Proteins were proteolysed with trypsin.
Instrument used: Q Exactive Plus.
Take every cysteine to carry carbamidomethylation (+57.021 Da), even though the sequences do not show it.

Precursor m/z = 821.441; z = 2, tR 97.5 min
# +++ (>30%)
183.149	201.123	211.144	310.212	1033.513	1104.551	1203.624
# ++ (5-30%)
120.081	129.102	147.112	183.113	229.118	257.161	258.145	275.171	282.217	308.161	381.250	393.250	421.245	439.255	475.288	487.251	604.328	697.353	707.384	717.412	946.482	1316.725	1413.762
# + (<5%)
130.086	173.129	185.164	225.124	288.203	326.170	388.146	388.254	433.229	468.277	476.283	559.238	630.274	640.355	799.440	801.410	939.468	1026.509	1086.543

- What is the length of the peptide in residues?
  Its length is 15 residues.

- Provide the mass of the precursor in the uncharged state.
  The value is 1640.867 Da, the product of (m/z − 1.00728) and 2.

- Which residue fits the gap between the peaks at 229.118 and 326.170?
  The residue mass of proline (P) is 97.053, which matches the gap of 97.052.

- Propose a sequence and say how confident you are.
  1. EVPLVASNDIESIQK	99%

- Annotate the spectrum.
  int PL = 211.144, y10 = 1104.551, int PL-CO = 183.149, y11 = 1203.624, y9 = 1033.513, int VPL = 310.212, a2 = 201.123, y4 = 475.288, y8 = 946.482, y6 = 717.412, y5 = 604.328, y2-NH3 = 258.145, y13 = 1413.762, int PLVA = 381.250, b2 = 229.118, b3-H2O = 308.161, y13(2+) = 707.384, y1 = 147.112, b4 = 439.255, y2 = 275.171, b4-H2O = 421.245, y2-H2O = 257.161, y1-H2O = 129.102, y1-NH3 = 130.086, int ASND = 388.146, b3 = 326.170, y10-H2O = 1086.543, y3 = 388.254, int PLVAS = 468.277

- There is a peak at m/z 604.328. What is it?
  Identity of m/z 604.328: y5 - the last 5 residues (ESIQK), charge 1+.

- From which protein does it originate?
  Large ribosomal subunit protein uL4 (PBANKA_1106700, A0A509ALP7), residues 149 to 163.